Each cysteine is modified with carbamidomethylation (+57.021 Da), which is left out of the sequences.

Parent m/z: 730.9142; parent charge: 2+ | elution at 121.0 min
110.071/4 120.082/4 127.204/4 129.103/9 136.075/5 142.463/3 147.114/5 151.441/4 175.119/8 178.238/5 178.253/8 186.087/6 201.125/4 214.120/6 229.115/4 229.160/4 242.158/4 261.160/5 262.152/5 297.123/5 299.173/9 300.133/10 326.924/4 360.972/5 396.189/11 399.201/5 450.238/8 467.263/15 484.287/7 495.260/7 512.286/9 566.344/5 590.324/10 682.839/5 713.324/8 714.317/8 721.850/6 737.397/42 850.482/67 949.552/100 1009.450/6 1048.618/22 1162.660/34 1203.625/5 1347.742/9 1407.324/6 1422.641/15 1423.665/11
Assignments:
ion	m/z
y1	175.119
y2	262.152
y5	590.324
y6	737.397
y7	850.482
y8	949.552
y9	1048.618
y10	1162.660
y12	1347.742
b3	299.173
b5	512.286
b4-NH3	396.189
b5-NH3	495.260
a5	484.287
internal-GQ	186.087
internal-LS	201.125
internal-NV	214.120
internal-LF	261.160
internal-GQN	300.133
internal-GQNV	399.201
Imm-F	120.082
Putative peptide: IGQNVVLFNTLSR
Match confidence: firm, 99%
PTMs: none | Molecular formula: C65H109N19O19 | Precursor error: -0.6 ppm | Intensity explained: 69% | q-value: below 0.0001 | Source protein: Alpha-mannosidase (aman-2, Q2PJ74) | Location: 643-655 | Neutral mass: 1459.814 Da

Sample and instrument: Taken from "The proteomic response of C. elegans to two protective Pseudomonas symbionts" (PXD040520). Organism: Caenorhabditis elegans. Sample details: material: whole body; genotype: wild type; treatment: Pseudomonas lurida MYb11; time: 12 h post L4 (young adult); medium: peptone-free medium plates. The peptides come from proteins digested with trypsin. Spectra were acquired by HCD fragmentation; the instrument was Orbitrap Fusion Lumos.